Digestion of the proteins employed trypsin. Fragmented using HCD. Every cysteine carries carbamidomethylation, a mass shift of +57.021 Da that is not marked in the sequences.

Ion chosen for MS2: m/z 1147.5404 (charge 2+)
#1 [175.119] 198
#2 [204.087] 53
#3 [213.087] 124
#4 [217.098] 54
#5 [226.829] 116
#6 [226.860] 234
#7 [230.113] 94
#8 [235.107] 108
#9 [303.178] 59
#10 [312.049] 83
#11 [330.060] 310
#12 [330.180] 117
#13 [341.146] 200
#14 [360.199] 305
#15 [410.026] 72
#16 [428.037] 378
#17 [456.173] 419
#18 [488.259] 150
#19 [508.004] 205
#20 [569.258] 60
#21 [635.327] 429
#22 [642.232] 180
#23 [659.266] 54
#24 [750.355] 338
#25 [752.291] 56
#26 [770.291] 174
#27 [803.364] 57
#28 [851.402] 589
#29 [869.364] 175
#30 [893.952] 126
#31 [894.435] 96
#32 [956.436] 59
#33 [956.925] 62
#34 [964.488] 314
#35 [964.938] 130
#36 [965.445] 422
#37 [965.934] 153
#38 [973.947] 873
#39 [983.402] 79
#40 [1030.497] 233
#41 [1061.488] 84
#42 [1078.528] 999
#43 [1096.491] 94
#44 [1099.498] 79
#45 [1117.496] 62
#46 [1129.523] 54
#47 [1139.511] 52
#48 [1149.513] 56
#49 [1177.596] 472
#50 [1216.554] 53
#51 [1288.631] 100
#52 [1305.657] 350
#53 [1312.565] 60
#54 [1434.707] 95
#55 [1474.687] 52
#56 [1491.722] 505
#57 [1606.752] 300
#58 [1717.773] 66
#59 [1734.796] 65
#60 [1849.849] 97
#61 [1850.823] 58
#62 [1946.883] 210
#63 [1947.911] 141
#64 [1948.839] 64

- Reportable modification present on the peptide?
  No, there is none to report.

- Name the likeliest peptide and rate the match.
  1. FSLPDQDGEQVNLTDFQGQR (prob. 99%)

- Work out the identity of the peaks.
  y1 175.119 | int(PD) 213.087 | b2-H2O 217.098 | b2 235.107 | y2 303.178 | b3-H2O 330.180 | int(PDQ) 341.146 | y3 360.199 | int(PDQD) 456.173 | y4 488.259 | y5 635.327 | y6 750.355 | b7 803.364 | y7 851.402 | y8 964.488 | y17-H2O++ 964.938 | y17-NH3++ 965.445 | y17++ 973.947 | y18++ 1030.497 | y9 1078.528 | y10 1177.596 | b11 1216.554 | y11-NH3 1288.631 | y11 1305.657 | y12 1434.707 | y13-NH3 1474.687 | y13 1491.722 | y14 1606.752 | y15-NH3 1717.773 | y15 1734.796 | y16 1849.849 | y17 1946.883

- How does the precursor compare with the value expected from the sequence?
  +2.2 ppm, based on a calculated m/z of 1147.5378.

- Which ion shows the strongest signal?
  You are looking at y9 at m/z 1078.528, which corresponds to the last 9 residues (NLTDFQGQR), charge 1+.

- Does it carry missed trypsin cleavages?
  Count: 0.

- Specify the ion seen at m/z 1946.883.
  The ion at m/z 1946.883 is y17, corresponding to the last 17 residues (PDQDGEQVNLTDFQGQR), charge 1+.